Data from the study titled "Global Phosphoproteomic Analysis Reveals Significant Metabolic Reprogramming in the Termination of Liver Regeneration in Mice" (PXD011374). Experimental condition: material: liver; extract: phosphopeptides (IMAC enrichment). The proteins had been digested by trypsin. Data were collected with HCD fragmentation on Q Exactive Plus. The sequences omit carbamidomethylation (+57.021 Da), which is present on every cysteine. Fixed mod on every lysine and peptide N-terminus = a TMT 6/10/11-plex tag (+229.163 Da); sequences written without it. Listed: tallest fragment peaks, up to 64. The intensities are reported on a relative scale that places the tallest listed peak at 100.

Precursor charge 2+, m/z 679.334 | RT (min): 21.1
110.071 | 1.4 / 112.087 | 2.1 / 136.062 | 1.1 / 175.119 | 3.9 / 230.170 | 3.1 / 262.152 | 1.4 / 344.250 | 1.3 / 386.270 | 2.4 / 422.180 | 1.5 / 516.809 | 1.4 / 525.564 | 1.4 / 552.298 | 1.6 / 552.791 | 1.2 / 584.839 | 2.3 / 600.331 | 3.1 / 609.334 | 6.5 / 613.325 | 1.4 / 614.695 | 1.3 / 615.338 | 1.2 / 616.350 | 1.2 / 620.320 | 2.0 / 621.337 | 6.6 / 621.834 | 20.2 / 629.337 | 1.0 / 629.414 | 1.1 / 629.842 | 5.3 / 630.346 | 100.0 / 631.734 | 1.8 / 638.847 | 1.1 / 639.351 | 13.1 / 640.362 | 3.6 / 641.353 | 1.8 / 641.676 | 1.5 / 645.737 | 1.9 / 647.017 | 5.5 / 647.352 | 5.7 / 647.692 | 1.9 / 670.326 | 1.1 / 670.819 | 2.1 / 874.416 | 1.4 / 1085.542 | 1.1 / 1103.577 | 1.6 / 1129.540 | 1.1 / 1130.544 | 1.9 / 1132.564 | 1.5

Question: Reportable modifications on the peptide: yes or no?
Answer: Yes, report phosphorylation on S4.

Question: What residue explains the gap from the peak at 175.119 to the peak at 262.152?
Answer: The spacing comes out at 87.033. That corresponds to serine (S), residue mass 87.032.

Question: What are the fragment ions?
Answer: 112.087 is imm. R-NH3; 175.119 is y1+; 230.170 is intact tag; 262.152 is y2+; 386.270 is b1+; 422.180 is y3+; 620.320 is y5+; 630.346 is parent-H3PO4++; 670.326 is parent-H2O++; 670.819 is parent-NH3++; 874.416 is y8-H3PO4+

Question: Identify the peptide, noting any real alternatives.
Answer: RQGS(+79.97)VVCSR, 98%

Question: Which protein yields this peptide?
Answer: FERM domain-containing protein 8 (Frmd8, Q3UFK8), residues 406 to 414.